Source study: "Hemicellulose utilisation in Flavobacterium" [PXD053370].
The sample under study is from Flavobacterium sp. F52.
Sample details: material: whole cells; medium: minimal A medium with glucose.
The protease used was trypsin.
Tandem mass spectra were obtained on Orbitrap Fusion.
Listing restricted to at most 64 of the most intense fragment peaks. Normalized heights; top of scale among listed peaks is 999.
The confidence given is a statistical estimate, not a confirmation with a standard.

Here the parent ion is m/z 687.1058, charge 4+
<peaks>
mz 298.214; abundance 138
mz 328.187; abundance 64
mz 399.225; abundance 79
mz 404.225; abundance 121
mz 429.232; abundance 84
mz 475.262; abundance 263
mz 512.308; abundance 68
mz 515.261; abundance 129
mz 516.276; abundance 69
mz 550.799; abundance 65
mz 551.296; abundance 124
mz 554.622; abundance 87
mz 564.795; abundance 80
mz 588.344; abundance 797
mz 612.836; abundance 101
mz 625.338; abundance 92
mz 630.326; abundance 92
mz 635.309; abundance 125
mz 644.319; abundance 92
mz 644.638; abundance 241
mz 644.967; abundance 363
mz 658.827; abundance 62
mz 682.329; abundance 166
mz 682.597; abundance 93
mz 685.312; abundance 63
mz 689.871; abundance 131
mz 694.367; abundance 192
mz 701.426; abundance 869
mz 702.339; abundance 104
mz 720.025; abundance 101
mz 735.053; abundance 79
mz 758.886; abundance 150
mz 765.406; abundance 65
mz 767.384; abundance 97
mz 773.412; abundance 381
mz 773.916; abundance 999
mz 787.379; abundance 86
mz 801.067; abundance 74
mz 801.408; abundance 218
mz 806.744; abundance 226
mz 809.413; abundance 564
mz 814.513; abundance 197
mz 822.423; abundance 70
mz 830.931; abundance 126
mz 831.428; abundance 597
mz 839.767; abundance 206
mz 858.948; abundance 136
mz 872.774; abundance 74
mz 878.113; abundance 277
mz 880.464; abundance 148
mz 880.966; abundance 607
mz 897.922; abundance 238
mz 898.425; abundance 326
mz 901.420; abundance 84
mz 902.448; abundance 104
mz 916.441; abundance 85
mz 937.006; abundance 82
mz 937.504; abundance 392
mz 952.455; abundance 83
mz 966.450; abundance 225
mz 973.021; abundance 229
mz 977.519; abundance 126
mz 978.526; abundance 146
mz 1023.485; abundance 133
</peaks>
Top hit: LDVTDKDNKVTEYSADHIIIATGAR
ID confidence: very high, 99%
Modifications: none | Chemical formula: C118H193N33O42 | Calculated monoisotopic mass: 2744.3981 Da | Precursor mass error: -1.5 ppm | Cleavages seen: 17 of 24 | Observed mass: 2744.394 Da | Order taken from the database: D5-D7, S14-D16, T22-R25
Fragment annotation: int(IIA) (298.21), b3 (328.19), y4 (404.23), b4 (429.23), y5 (475.26), b9^2 (515.26), b10^2 (564.80), y6 (588.34), y12^2 (612.84), b17^3 (644.64), b17^3+i (644.97), b18^3 (682.33), precursor-18^4 (682.60), y13^2 (694.37), y7 (701.43), b19^3 (720.03), y14^2 (758.89), b7 (787.38), y22^3 (806.74), y15^2 (809.41), y8 (814.51), y23^3 (839.77), y16^2 (858.95), y24^3 (878.11), b16^2 (897.92), b16^2+i (898.43), b8 (901.42), b17^2 (966.45)